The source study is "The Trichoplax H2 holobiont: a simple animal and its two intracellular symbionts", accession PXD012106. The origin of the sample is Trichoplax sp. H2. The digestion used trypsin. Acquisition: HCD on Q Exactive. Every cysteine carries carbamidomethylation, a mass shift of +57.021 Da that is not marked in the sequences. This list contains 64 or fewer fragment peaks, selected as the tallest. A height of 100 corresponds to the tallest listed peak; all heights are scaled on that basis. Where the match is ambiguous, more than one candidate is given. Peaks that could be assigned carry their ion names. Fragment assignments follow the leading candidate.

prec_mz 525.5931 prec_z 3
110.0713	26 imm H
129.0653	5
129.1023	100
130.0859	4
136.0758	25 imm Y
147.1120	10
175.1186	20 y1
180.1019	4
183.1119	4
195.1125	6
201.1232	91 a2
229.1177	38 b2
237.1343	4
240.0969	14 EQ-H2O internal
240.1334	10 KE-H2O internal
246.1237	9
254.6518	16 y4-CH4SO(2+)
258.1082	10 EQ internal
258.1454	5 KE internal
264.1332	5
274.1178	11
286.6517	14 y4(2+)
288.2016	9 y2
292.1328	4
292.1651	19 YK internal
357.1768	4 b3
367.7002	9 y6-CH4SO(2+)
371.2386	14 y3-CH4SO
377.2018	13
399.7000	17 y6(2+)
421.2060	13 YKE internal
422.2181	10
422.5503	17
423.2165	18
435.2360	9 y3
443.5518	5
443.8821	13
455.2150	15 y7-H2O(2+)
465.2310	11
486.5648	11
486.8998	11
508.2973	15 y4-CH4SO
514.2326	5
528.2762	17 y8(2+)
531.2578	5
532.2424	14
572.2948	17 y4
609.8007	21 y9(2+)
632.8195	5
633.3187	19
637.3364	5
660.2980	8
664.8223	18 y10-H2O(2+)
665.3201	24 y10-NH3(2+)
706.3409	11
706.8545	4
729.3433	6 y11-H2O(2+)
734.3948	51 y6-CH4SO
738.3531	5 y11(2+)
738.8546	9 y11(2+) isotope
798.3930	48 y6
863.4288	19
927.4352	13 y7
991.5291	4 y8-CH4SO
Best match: VEQYKEPEHM(ox)LR
Conf.: almost certain
Lower-ranked matches: nothing close
Mods: oxidation on M10; Chemical formula: C68H107N19O22S; Monoisotopic mass: 1573.7559 Da; Cleavages seen: 10 of 11; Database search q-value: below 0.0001; From protein: HP domain-containing protein (TRIADDRAFT_54421, B3RRZ6); Residues: 496-507; Neutral mass: 1573.757 Da; Order taken from the database: P7-E8